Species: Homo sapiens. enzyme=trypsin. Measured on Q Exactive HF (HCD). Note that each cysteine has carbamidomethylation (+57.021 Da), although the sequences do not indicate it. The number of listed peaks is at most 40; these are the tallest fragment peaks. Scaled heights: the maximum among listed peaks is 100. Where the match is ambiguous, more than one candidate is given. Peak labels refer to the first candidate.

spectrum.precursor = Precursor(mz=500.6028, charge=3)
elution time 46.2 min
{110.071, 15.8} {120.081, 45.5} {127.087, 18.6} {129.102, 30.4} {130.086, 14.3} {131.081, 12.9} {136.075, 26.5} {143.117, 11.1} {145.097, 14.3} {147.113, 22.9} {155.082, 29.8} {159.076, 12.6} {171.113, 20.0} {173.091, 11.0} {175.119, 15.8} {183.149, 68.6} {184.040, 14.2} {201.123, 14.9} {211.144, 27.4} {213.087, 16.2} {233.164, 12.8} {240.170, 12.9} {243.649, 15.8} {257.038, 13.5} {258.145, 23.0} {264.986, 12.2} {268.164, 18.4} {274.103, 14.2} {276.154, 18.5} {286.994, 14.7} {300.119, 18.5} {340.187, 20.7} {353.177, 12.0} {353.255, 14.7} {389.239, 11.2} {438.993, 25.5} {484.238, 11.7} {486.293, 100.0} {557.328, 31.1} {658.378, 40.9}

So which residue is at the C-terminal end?
That is lysine (K).

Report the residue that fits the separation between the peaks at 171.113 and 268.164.
The peaks are 97.051 apart, matching proline (P) with residue mass 97.053.

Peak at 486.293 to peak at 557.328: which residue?
The interval measures 71.035 and matches alanine (A), residue mass 71.037.

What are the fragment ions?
{"129.10": "y1-H2O+", "130.09": "y1-NH3+", "143.12": "a2+", "147.11": "y1+", "171.11": "b2+", "240.17": "a3+", "243.65": "y4++", "258.15": "y2-H2O+", "268.16": "b3+", "274.10": "SAD internal", "276.15": "y2+", "340.19": "PLE internal", "389.24": "y3+", "484.24": "PISAD internal", "486.29": "y4+", "557.33": "y5+", "658.38": "y6+"}

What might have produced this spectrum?
LGPISADSTTAPLEK 99%

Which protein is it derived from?
Tenascin-X (TNXB, P22105), residues 3432 to 3446.

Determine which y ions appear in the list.
y1, y2, y3, y4, y5 and y6.

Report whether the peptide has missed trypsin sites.
Missed sites: 0.